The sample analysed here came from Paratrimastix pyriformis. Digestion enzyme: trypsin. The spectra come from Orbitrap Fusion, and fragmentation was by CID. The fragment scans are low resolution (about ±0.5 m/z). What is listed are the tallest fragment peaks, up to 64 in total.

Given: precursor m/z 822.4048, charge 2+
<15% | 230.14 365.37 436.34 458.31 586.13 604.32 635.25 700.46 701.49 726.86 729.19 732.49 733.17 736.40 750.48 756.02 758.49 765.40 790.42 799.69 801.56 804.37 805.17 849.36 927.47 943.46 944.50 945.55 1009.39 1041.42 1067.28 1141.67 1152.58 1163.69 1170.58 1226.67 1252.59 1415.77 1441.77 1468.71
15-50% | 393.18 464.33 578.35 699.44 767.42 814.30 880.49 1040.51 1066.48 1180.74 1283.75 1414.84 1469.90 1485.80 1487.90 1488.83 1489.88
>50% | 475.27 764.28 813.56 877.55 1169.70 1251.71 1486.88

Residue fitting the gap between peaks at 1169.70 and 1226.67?
Measured gap 56.97 versus residue mass 57.02: a match to glycine (G).

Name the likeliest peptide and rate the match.
1. [+229.1629]-YANGEIYEGGWR | 99%

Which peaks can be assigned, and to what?
365.37 = a1, 393.18 = b1, 436.34 = a2, 458.31 = y4-NH3, 464.33 = b2, 475.27 = y4, 578.35 = b3, 604.32 = y5, 635.25 = b4, 736.40 = a5, 750.48 = y6-NH3, 764.28 = b5, 765.40 = b5 iso1, 767.42 = y6, 813.56 = prec-H2O 2+, 814.30 = prec-NH3 2+, 877.55 = b6, 880.49 = y7, 1009.39 = y8, 1040.51 = b7, 1041.42 = b7 iso1, 1066.48 = y9, 1141.67 = a8, 1152.58 = b8-NH3, 1163.69 = y10-NH3, 1169.70 = b8, 1170.58 = b8 iso1, 1180.74 = y10, 1226.67 = b9, 1251.71 = y11, 1252.59 = y11 iso1, 1283.75 = b10, 1441.77 = a11, 1469.90 = b11